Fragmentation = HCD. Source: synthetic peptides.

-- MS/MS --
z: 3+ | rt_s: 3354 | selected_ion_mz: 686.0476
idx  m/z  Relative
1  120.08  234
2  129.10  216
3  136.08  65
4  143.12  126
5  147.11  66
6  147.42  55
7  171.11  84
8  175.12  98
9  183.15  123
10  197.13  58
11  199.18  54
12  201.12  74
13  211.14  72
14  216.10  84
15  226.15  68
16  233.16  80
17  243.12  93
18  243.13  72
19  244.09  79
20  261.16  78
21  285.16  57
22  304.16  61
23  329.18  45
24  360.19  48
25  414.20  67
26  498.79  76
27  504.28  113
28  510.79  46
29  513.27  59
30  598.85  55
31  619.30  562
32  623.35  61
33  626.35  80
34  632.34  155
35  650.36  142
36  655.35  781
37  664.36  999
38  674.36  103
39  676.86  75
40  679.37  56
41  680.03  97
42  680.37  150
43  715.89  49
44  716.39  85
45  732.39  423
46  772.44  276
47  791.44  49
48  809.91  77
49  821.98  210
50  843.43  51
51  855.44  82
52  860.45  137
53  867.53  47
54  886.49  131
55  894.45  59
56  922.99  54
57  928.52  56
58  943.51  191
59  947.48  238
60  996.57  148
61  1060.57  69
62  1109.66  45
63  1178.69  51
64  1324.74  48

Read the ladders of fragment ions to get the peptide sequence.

From precursor m/z 686.0476 and charge 3+, the neutral mass comes to 2055.121 Da.

y ladder, read from the C-terminal end, beginning with water plus a proton (19.018):
y1 175.12: +156.10 = R
y2 304.16: +129.04 = E
y4 504.28: +200.12 = maybe L/I + S, or T + V; order not shown
y5 619.30: +115.02 = D
y6 732.39: +113.09 = L/I
y7 860.45: +128.06 = Q
y8 947.48: +87.03 = S
y9 1060.57: +113.09 = L/I
Whole peptide (MH+) minus the last y ion: 995.56 = unidentified residues

b ladder (N-terminus first), start = proton (1.007):
b2 171.11: +170.10 = maybe A + V, or G + L/I; order not shown
b3 285.16: +114.05 = N
b4 414.20: +129.04 = E
b5 513.27: +99.07 = V
b6 626.35: +113.08 = L/I
b8 867.53: +241.18 = maybe K + L/I; order not shown
b9 996.57: +129.04 = E
b10 1109.66: +113.09 = L/I
b12 1324.74: +215.08 = maybe N + T, or Q + S; order not shown

These singly charged ions give only part of the sequence: <170.10>NEVL<241.18>ELSQLD<200.12>ER. Any L could be I.

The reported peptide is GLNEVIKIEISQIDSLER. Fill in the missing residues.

GL weighs 170.106, for the gap of 170.10.
KI weighs 241.179, for the gap of 241.18.
SL weighs 200.116, for the gap of 200.12.
Its calculated mass is 2055.121 Da, and the precursor gives 2055.121.

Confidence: very high
Annotation: 143.12 = a2, 171.11 = b2, 175.12 = y1, 201.12 = int IS, 216.10 = int SQ, 243.13 = int IE, 244.09 = int NE, 285.16 = b3, 304.16 = y2, 329.18 = int ISQ, 414.20 = b4, 498.79 = b9 2+, 504.28 = y4, 513.27 = b5, 598.85 = b11 2+, 619.30 = y5, 626.35 = b6, 680.37 = precursor-NH3 3+, 715.89 = y12 2+, 716.39 = y12 2+ 13C, 732.39 = y6, 772.44 = y13 2+, 821.98 = y14 2+, 843.43 = y7-NH3, 860.45 = y7, 867.53 = b8, 886.49 = y15 2+, 943.51 = y16 2+, 947.48 = y8, 996.57 = b9, 1060.57 = y9, 1109.66 = b10, 1324.74 = b12